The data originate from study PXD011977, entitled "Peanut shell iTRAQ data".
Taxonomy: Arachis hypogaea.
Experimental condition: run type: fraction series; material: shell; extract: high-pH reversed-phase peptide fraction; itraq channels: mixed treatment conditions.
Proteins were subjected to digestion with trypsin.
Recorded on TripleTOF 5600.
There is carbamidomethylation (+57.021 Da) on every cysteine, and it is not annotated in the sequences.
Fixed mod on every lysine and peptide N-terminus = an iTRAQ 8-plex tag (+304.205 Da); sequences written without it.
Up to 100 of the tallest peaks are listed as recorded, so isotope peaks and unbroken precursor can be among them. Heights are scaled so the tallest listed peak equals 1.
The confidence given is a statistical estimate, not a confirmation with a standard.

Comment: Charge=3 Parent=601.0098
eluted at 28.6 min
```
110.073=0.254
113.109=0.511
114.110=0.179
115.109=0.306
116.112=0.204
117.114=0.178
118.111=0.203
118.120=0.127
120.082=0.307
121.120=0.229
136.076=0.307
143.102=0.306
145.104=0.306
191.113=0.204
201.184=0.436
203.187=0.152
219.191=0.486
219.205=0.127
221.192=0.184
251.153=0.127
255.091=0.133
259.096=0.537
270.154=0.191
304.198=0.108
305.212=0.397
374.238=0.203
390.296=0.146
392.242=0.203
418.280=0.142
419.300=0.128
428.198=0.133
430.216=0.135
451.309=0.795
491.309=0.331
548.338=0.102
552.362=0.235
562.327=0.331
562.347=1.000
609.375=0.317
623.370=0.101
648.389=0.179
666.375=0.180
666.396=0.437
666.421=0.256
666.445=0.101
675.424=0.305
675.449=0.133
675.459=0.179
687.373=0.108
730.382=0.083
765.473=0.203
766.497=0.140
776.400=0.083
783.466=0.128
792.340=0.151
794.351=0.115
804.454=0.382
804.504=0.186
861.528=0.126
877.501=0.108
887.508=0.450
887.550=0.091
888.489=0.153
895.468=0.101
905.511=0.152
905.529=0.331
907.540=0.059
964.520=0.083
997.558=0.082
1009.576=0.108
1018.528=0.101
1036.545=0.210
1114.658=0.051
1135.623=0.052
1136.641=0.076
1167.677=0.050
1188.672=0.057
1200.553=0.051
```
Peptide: SVAIETMVGGTK
Conf.: 99%
Modifications: only the fixed ones | Formula: C64[13C]14H137N19[15N]2O24S | Precursor error: -11.1 ppm | Bonds covered: 11 of 11 | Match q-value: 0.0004 | Species: Arachis hypogaea | Observed mass: 1800.008 Da
Explained peaks: y(1) 451.309 | y(2) 552.362 | y(3) 609.375 | y(4) 666.396 | y(5) 765.473 | y(7) 997.558 | b(1) 392.242 | b(2) 491.309 | b(3) 562.347 | b(4) 675.424 | b(6) 905.529 | b(7) 1036.545 | b(8) 1135.623 | y(4)-H2O 648.389 | y(5)-H2O^2+ 374.238 | b(6)-H2O 887.508 | whole tag 305.212 | reporter 113.109 | reporter 114.110 | reporter 115.109 | reporter 116.112 | reporter 117.114 | reporter 118.111 | reporter 118.120 | reporter 121.120